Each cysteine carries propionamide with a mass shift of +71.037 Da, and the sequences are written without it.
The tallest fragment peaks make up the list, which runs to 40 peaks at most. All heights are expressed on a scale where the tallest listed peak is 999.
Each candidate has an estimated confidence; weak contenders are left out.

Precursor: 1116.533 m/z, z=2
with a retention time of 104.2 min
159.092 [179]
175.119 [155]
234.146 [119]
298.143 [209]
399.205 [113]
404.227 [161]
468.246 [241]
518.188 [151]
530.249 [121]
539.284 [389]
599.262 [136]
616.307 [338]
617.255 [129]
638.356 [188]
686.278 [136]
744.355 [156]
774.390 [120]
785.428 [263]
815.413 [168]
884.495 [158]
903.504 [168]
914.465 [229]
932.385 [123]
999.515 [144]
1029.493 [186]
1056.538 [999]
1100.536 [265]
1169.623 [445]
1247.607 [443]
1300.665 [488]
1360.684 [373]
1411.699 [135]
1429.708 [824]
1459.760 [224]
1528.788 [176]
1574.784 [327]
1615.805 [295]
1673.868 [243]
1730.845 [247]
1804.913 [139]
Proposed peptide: VSEWDSVEMIGDVFVASFSK (very strong, 99%)
Modified residues: none | Formula: C101H150N22O33S | Matched intensity: 59% | From protein: Rho guanine nucleotide exchange factor 10 (ARHGEF10, O15013) | Residues: 489-508 | Residues whose order the peaks leave open: V1-W4, S17-F18, S19-K20
Fragment annotation: Imm-W = 159.092 | y(2) = 234.146 | b(3)-18 = 298.143 | y(4) = 468.246 | int SEWD = 518.188 | y(5) = 539.284 | b(5) = 617.255 | y(6) = 638.356 | b(6)-18 = 686.278 | y(7) = 785.428 | y(8) = 884.495 | y(9) = 999.515 | y(10) = 1056.538 | y(11) = 1169.623 | y(12) = 1300.665 | y(13)-18 = 1411.699 | y(13) = 1429.708 | y(14) = 1528.788 | y(15) = 1615.805 | y(16) = 1730.845

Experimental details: The sample was prepared from Homo sapiens. The proteins underwent trypsin digestion. Instrument and fragmentation method: Q Exactive HF, HCD.